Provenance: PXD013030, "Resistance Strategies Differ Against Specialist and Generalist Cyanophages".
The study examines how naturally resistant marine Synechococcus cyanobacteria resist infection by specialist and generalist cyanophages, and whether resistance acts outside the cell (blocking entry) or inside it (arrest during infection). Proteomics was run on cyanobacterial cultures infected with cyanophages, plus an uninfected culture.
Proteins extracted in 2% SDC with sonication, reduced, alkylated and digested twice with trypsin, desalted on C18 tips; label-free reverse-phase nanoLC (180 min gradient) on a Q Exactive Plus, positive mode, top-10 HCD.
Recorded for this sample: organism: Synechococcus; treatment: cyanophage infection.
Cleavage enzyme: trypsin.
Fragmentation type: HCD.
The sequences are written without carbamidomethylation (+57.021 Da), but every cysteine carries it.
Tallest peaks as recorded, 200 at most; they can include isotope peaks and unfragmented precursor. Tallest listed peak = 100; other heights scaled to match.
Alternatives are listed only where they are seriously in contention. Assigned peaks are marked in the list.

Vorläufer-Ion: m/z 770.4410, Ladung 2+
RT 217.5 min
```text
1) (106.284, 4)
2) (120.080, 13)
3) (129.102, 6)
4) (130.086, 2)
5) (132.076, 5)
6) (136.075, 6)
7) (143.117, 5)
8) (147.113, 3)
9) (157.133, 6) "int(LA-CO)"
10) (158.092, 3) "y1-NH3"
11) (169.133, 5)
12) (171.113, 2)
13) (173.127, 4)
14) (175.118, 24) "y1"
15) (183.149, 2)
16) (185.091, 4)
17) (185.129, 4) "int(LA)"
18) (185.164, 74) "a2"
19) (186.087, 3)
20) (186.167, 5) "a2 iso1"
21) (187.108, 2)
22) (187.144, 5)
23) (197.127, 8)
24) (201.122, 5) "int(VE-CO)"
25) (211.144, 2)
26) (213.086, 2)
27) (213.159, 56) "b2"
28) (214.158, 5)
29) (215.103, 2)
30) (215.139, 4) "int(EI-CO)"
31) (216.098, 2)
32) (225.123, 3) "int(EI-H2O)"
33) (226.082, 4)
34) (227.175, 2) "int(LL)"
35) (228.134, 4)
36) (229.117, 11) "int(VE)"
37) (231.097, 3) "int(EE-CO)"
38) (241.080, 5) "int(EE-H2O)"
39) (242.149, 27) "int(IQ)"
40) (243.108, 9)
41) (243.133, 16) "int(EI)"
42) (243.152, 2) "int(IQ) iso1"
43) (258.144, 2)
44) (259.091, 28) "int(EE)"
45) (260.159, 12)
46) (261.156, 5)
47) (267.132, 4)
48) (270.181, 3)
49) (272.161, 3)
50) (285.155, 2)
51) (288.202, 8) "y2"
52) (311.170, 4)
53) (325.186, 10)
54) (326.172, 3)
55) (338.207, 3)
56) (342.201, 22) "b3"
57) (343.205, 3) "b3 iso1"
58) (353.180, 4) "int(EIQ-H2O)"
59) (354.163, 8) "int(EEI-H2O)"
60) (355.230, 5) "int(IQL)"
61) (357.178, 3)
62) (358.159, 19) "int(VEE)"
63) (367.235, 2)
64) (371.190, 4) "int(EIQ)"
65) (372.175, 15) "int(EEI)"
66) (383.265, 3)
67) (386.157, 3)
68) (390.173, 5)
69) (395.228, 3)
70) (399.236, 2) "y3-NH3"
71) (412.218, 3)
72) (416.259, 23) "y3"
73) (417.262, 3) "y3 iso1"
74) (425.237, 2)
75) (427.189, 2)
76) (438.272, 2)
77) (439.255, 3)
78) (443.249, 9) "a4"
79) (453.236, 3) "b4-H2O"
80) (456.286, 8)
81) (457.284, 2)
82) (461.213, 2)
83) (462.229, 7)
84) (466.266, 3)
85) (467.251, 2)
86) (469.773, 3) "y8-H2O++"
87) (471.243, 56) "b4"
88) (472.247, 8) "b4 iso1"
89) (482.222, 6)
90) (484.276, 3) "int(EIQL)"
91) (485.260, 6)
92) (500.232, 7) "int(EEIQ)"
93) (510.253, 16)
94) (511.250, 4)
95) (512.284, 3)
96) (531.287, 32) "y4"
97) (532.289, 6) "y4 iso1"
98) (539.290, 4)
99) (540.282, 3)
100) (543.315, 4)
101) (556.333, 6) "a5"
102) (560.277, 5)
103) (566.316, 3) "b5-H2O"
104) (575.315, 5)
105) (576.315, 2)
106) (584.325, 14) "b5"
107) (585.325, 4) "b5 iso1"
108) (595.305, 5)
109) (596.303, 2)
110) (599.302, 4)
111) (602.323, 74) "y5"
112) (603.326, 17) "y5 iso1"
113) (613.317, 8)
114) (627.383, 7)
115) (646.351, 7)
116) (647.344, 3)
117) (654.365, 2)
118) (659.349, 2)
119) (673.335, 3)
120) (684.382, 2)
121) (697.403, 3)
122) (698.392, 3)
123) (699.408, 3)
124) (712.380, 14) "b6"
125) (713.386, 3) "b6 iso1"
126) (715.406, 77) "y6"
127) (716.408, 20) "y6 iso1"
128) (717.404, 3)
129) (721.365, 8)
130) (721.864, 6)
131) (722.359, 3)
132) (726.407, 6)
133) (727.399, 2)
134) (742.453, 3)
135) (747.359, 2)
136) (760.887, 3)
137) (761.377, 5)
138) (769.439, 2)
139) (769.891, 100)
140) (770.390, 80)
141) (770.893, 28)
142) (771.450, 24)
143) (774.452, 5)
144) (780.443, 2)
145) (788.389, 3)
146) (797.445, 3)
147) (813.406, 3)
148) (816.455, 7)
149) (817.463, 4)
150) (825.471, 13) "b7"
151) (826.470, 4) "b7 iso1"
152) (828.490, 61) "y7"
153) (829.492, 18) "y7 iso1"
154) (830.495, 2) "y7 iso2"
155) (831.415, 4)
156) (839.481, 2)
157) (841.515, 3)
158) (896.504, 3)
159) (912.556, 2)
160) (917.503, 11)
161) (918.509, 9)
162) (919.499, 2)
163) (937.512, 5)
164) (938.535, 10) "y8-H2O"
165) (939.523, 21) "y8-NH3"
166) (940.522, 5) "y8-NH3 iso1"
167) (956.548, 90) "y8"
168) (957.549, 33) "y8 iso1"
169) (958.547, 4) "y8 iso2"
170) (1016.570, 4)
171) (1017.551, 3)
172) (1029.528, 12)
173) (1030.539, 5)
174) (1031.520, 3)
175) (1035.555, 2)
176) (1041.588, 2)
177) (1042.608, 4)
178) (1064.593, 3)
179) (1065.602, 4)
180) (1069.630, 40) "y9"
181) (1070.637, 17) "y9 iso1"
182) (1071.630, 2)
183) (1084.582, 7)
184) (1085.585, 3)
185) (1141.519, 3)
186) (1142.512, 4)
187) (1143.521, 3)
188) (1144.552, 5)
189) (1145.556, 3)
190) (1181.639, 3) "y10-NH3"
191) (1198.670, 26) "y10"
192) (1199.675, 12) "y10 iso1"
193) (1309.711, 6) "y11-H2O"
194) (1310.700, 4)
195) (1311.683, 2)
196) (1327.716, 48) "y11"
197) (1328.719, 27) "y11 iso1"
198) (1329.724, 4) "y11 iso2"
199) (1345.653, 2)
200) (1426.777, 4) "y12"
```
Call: IVEEIQLLADQLR, 0.99
Modified residues: none | Elemental formula: C68H118N18O22 | Theoretical neutral mass: 1538.8668 Da | Explained intensity: 62% | Bonds covered: 12 of 12 | Stretches of unproven order: none